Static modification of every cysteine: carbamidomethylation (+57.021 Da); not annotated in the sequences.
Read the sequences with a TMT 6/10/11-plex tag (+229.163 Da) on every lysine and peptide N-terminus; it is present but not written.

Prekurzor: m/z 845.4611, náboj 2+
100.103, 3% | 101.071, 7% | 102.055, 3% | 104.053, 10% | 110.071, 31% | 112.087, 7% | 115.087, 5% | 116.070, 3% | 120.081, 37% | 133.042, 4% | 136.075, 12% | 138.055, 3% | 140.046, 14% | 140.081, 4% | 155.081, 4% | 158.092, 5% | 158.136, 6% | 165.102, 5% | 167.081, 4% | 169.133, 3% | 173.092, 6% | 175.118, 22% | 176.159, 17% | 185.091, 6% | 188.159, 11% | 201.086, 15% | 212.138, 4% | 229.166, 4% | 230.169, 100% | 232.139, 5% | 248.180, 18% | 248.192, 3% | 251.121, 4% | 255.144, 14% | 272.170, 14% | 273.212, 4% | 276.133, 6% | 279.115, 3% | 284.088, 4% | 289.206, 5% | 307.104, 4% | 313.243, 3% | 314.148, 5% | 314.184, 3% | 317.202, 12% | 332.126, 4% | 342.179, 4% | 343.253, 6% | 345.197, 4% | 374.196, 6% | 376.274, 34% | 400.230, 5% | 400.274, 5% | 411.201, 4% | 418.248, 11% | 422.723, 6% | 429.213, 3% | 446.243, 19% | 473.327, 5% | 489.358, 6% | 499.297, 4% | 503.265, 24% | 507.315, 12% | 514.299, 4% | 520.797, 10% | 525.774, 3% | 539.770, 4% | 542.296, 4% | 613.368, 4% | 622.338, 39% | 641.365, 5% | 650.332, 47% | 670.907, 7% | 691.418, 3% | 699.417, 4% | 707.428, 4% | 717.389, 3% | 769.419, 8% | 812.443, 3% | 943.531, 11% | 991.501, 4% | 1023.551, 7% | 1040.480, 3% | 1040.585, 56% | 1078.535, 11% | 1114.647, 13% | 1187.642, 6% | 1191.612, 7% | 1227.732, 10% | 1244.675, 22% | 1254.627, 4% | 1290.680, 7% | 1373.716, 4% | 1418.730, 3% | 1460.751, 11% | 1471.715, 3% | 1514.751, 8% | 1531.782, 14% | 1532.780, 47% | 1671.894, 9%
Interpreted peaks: {"y1 +R": 175.118, "y2 +P": 272.170, "y3 +Q": 400.230, "y4 +V": 499.297, "y6 +SL": 699.417, "y8 +PF": 943.531, "y9 +P": 1040.585, "y9++": 520.797, "y10 +F": 1187.642, "y11 +G": 1244.675, "y12 +E": 1373.716, "b1 +S": 317.202, "b2 +E": 446.243, "b3 +G": 503.265, "b4 +F": 650.332, "b7 +PPF": 991.501, "b8 +S": 1078.535, "b9 +L": 1191.612, "b10 +V": 1290.680, "y1-NH3": 158.092, "y2-NH3": 255.144, "y9-NH3": 1023.551, "a1": 289.206, "a2": 418.248, "a4": 622.338, "int. FPP": 342.179, "int. PPFS": 429.213, "int. PPFSL": 542.296, "int. PPFSLV": 641.365, "imm(Q)": 101.071, "imm(E)": 102.055, "imm(R-NH3)": 112.087, "imm(F)": 120.081, "tag ion": 230.169}
Leading candidate: SEGFPPFSLVQPR
Est. probability: 99%
PTMs: only the fixed ones
Chemical formula: C76[13C]4H121N18[15N]O21
Theoretical neutral mass: 1688.9089 Da
Precursor mass error: -0.7 ppm
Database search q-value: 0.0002
Protein: Sidoreflexin (NEMVEDRAFT_v1g98958, A7RZJ3)
Position in protein: 12-24
Taxon: Nematostella vectensis
Observed mass: 1688.908 Da
Residues whose order the peaks leave open: P6-F7

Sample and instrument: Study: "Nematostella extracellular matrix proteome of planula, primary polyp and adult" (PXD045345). The sample was sourced from Nematostella vectensis. Recorded for this sample: material: decellularized mesoglea (extracellular matrix). Proteins were proteolysed with trypsin. The data come from Q Exactive.